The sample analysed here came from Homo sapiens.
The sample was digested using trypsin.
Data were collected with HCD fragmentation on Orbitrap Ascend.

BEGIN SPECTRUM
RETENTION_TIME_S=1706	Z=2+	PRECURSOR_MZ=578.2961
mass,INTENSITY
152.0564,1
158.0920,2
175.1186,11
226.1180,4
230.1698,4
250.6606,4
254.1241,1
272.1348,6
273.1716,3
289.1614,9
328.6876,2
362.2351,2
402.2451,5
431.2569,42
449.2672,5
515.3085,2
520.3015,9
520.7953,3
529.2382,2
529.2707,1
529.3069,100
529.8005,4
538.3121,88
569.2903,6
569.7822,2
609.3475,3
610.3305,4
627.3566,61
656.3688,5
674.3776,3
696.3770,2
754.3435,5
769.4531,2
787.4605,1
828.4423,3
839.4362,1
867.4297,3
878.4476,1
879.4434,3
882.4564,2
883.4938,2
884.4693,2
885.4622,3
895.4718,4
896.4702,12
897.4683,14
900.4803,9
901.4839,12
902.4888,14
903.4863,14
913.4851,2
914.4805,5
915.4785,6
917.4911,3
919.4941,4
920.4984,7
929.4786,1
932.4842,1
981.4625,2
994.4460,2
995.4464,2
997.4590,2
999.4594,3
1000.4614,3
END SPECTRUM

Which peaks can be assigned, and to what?
529.3069 p-H3PO4^2 | 627.3566 y5 | 431.2569 b2-H3PO4 | 175.1186 y1 | 289.1614 y2 | 569.2903 p-H2O^2 | 272.1348 y2-NH3 | 656.3688 b4-H3PO4 | 402.2451 y3 | 754.3435 b4 | 610.3305 y5-NH3 | 226.1180 internal PQ | 867.4297 b5 | 769.4531 b5-H3PO4 | 529.2382 b2 | 362.2351 b1 | 696.3770 y6-H3PO4 | 883.4938 b6-H3PO4 | 569.7822 p-NH3^2 | 158.0920 y1-NH3 | 981.4625 b6 | 839.4362 a5

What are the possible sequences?
#1 [+304.2071]-GS[+79.9663]PQINR (confidence 99%)

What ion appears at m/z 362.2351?
Assignment for m/z 362.2351: b1, i.e. the first residue (G), charge 1+.

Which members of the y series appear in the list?
y1, y2, y3 and y5.

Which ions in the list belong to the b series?
b1, b2, b4, b5 and b6.